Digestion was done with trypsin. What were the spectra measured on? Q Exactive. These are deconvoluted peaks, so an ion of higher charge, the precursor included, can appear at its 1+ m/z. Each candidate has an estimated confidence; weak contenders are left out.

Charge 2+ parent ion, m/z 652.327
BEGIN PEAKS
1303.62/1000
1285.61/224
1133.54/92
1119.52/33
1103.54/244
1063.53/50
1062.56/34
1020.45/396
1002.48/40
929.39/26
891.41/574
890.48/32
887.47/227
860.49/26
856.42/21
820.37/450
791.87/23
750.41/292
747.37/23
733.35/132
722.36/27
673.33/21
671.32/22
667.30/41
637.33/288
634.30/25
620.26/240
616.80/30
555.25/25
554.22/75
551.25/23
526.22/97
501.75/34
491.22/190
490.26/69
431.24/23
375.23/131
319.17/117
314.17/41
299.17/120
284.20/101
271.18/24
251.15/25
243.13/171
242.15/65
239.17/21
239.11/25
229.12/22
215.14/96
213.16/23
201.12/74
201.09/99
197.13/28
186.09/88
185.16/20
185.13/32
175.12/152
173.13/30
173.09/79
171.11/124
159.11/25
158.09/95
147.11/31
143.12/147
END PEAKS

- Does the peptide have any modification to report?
  No, nothing to report.

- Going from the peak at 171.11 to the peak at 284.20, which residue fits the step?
  The gap comes to 113.09. The residue that fits is leucine or isoleucine (L/I), residue mass 113.08.

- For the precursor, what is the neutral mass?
  1302.639 Da, obtained as 2 × (m/z − 1.00728).

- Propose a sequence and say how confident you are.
  GILEASLEGDSGR - 99%

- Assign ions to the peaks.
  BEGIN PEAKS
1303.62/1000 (unknown)
1285.61/224 (unknown)
1133.54/92 (y11)
1119.52/33 (unknown)
1103.54/244 (unknown)
1063.53/50 (unknown)
1062.56/34 (unknown)
1020.45/396 (y10)
1002.48/40 (unknown)
929.39/26 (unknown)
891.41/574 (y9)
890.48/32 (unknown)
887.47/227 (unknown)
860.49/26 (unknown)
856.42/21 (unknown)
820.37/450 (y8)
791.87/23 (unknown)
750.41/292 (unknown)
747.37/23 (unknown)
733.35/132 (y7)
722.36/27 (unknown)
673.33/21 (unknown)
671.32/22 (unknown)
667.30/41 (unknown)
637.33/288 (unknown)
634.30/25 (unknown)
620.26/240 (y6)
616.80/30 (unknown)
555.25/25 (unknown)
554.22/75 (unknown)
551.25/23 (unknown)
526.22/97 (unknown)
501.75/34 (unknown)
491.22/190 (y5)
490.26/69 (unknown)
431.24/23 (unknown)
375.23/131 (unknown)
319.17/117 (y3)
314.17/41 (internal LEA)
299.17/120 (unknown)
284.20/101 (b3)
271.18/24 (unknown)
251.15/25 (unknown)
243.13/171 (unknown)
242.15/65 (unknown)
239.17/21 (unknown)
239.11/25 (unknown)
229.12/22 (unknown)
215.14/96 (unknown)
213.16/23 (unknown)
201.12/74 (unknown)
201.09/99 (unknown)
197.13/28 (unknown)
186.09/88 (unknown)
185.16/20 (unknown)
185.13/32 (unknown)
175.12/152 (y1)
173.13/30 (unknown)
173.09/79 (unknown)
171.11/124 (b2)
159.11/25 (unknown)
158.09/95 (y1-NH3)
147.11/31 (unknown)
143.12/147 (a2)
END PEAKS

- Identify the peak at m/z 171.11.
  What appears at m/z 171.11 is b2, namely the first 2 residues (GI), charge 1+.

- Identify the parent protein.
  Fatty acid synthase (FASN, P49327), residues 1007 to 1019.

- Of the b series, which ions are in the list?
  b2 and b3.

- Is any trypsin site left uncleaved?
  It has none.